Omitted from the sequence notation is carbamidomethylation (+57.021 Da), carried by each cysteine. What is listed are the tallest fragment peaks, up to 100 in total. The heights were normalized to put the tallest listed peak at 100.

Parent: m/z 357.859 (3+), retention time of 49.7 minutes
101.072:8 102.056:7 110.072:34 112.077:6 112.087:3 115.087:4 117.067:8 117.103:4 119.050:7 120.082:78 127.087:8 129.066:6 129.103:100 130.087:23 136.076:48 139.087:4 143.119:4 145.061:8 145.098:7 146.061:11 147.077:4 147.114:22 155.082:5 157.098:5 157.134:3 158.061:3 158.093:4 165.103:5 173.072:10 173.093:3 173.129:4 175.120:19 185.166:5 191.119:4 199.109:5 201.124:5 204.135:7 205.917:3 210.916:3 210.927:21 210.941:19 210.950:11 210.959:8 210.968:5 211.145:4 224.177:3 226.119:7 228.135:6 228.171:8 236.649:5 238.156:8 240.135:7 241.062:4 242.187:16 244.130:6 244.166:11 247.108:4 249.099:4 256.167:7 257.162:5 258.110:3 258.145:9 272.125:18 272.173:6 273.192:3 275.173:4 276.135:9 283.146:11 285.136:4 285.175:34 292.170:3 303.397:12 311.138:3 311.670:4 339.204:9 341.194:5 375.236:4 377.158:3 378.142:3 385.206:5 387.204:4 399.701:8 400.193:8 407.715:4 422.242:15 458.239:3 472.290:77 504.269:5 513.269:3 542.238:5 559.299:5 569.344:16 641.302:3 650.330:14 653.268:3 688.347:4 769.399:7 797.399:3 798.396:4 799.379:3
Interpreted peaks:
101.072 Imm-Q
102.056 Imm-E
110.072 Imm-H
120.082 Imm-F
129.103 a1
130.087 y1-NH3
147.114 y1
157.098 b1
228.171 a2
238.156 b2-H2O
256.167 b2
257.162 y2-H2O
258.145 y2-NH3
275.173 y2
399.701 y6-H2O++
400.193 y6-NH3++
422.242 y3
458.239 y7++
513.269 b4
542.238 int(QEHF)
559.299 y4
650.330 b5
688.347 y5
769.399 a6
797.399 b6
798.396 y6-H2O
799.379 y6-NH3
Best match: [Formyl]-KVQEHFQK (85%); or another sequence or form (15%)
Modifications: formylation on the N-terminus | Molecular formula: C48H74N14O14 | Calculated monoisotopic mass: 1070.5509 Da | Intensity explained: 39% | Bonds covered: 7 of 7 | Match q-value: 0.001 | Residues whose order the peaks leave open: none

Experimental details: The sample was prepared from Drosophila melanogaster. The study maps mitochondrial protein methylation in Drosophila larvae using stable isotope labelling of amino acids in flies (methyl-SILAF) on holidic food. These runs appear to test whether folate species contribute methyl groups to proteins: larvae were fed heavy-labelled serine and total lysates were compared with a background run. Peptides were produced with trypsin as the protease. Fragmented by HCD.